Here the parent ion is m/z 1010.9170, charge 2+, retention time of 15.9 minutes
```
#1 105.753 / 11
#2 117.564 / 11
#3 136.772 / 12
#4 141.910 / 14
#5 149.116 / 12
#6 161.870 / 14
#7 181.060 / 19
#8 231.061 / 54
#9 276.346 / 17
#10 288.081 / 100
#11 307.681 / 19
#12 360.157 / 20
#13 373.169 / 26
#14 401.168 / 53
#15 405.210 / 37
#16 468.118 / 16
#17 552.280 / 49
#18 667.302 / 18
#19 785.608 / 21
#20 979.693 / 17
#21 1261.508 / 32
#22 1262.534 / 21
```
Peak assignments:
y4 405.210
y5 552.280
y6 667.302
y11 1261.508
b2 231.061
b3 288.081
b4 401.168
a4 373.169
int LMD 360.157
Putative peptide: DDGLMDLAMNDYDFNSGK (probable, 90%)
Modified residues: none
Formula: C84H125N21O33S2
Intensity explained: 66%
Stretches of unproven order: M5-L7, A8-Y12, N15-K18

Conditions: Digestion was done with trypsin. Spectrometer: Orbitrap Fusion Lumos.